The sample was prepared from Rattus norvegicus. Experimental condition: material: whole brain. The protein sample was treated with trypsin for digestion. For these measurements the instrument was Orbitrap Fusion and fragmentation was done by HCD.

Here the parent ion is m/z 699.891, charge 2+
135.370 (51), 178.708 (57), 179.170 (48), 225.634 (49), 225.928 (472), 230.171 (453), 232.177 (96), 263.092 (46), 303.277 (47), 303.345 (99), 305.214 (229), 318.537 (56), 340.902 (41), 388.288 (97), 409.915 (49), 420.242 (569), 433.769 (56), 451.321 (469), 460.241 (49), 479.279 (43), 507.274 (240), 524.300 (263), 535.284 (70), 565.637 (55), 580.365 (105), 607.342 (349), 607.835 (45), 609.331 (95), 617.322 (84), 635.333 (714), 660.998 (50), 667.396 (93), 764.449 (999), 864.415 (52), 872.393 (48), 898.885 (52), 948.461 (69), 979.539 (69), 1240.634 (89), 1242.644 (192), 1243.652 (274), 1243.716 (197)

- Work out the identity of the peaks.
  451.321 (y1), 580.365 (y2), 667.396 (y3), 764.449 (y4), 979.539 (y6), 420.242 (b1), 507.274 (b2), 635.333 (b3), 948.461 (b6), 617.322 (b3-H2O), 479.279 (a2), 607.342 (a3), 305.214 (whole tag)

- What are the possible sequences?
  (tmtpro)-DSQPSEK(tmtpro) [almost certain]